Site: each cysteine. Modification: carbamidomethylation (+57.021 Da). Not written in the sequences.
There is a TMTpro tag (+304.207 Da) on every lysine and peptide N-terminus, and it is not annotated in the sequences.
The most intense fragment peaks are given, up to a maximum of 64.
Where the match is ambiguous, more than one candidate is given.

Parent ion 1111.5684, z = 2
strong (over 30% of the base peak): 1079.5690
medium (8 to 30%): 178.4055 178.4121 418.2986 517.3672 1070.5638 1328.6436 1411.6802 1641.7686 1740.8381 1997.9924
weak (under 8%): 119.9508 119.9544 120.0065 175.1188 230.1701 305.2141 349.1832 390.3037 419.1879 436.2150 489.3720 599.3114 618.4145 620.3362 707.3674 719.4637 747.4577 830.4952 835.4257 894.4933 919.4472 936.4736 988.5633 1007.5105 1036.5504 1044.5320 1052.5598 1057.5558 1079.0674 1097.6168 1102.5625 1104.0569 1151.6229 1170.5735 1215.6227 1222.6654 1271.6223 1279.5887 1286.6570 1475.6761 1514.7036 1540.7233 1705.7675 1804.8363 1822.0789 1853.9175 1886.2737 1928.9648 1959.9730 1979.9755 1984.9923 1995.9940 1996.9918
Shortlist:
1. LVTEM(ox)GTYATQSALSSSR, 99%
Mods: oxidation on M5
Mass error: +0.1 ppm
Backbone bonds with an ion: 15 of 17
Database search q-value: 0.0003
Protein match: Coatomer subunit beta (COPB1, P53618)
Position in protein: 514-531
Taxon: Homo sapiens
Annotation:
1079.57  parent-CH4SO^2
418.30  b1
517.37  b2
1641.77  y16-CH4SO
1740.84  y17-CH4SO
1411.68  y14-CH4SO
1328.64  y13
747.46  b4
390.30  a1
1170.57  y11
618.41  b3
1007.51  y10
1540.72  y15-CH4SO
305.21  whole tag
1102.56  parent-H2O^2
1705.77  y16
936.47  y9
436.22  y4
1804.84  y17
835.43  y8
707.37  y7
1271.62  y12
489.37  a2
175.12  y1
830.50  b5-CH4SO
620.34  y6
719.46  a4
1215.62  b8
1475.68  y14
988.56  b7-CH4SO
349.18  y3
1222.67  b9-CH4SO
1286.66  b9
419.19  y4-NH3
1151.62  b8-CH4SO
1052.56  b7
894.49  b5
919.45  y9-NH3

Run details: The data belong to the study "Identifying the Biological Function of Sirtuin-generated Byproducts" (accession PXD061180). The sample originates from Homo sapiens. Sample details: strain: HCT116; material: cell lysate; extract: soluble fraction after 48-58 °C heat gradient; multiplexed treatments: water control, O-acetyl-ADP-ribose, ADP-ribose, nicotinamide, NAD, AMP (1 mM each). Digestion was done with trypsin. The instrument was Orbitrap Fusion Lumos, and the fragmentation method was HCD.